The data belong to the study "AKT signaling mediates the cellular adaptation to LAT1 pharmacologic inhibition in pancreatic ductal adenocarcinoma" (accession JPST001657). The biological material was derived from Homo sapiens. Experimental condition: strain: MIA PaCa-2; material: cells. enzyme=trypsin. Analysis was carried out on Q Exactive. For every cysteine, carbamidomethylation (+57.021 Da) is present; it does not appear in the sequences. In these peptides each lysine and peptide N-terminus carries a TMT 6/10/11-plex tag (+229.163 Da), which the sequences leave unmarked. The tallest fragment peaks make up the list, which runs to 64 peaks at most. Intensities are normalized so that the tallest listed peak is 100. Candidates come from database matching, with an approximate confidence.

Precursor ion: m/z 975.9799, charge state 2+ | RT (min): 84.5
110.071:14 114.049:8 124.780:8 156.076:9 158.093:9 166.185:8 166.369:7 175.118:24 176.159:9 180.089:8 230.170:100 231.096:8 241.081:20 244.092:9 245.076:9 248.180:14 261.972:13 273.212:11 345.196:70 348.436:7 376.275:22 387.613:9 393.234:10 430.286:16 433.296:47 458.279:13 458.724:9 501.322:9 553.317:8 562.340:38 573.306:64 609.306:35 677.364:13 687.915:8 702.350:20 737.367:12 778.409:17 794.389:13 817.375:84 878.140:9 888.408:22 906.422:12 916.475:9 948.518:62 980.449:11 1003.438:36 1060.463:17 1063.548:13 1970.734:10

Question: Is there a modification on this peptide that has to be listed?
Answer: Yes, namely deamidation on N7.

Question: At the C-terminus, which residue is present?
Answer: K (lysine).

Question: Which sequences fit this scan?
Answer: DLDEDAN(+0.98)GITDEGK
P(correct): 99%
Lower-ranked matches: none in contention

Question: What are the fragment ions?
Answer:
- 230.170: whole tag
- 817.375: b5
- 345.196: b1
- 573.306: b3
- 948.518: y7
- 433.296: y2
- 562.340: y3
- 1003.438: b7
- 376.275: y1
- 888.408: b6
- 702.350: b4
- 778.409: y5
- 1060.463: b8
- 430.286: a2
- 677.364: y4
- 1063.548: y8
- 458.279: b2
- 245.076: DE internal
- 244.092: AN(+0.98)G internal

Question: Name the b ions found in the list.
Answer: b1, b2, b3, b4, b5, b6, b7 and b8.

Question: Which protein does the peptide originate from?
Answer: Deoxynucleotidyltransferase terminal-interacting protein 2 (DNTTIP2, Q5QJE6), residues 298 to 311.